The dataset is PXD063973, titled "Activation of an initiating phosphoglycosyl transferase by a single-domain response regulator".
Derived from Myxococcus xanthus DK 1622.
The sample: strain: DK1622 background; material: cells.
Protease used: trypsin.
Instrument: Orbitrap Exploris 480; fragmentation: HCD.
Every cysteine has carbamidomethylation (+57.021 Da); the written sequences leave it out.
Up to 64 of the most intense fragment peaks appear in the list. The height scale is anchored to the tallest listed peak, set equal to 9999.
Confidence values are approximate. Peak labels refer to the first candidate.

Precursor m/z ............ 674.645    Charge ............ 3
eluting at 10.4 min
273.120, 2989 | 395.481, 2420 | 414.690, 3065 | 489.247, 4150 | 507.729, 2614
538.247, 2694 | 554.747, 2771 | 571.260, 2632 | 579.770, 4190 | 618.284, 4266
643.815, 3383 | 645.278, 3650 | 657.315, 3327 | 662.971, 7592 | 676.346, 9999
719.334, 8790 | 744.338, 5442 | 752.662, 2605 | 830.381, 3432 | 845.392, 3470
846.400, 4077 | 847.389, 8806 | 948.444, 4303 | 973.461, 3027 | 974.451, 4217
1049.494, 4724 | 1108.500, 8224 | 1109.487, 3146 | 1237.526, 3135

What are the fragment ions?
y(4) at 489.247, y(5) at 618.284, y(6) at 719.334, y(7) at 847.389, y(8) at 948.444, y(9) at 1049.494, b(5) at 645.278, b(6) at 744.338, b(7) at 845.392, b(8) at 973.461, y(7)-NH3 at 830.381, b(7)-NH3^2 at 414.690, b(10)-NH3^2 at 579.770

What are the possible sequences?
M[+15.9949]DRPEVTQTTQTEQEGR (99%)

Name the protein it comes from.
Sigma-54 dependent transcriptional regulator, Fis family (MXAN_4899, Q1D2R7), residues 1 to 17.

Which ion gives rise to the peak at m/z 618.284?
At m/z 618.284 the ion is y(5), which denotes the last 5 residues (EQEGR), charge 1+.

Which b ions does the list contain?
b5, b6, b7 and b8.

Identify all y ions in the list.
y4, y5, y6, y7, y8 and y9.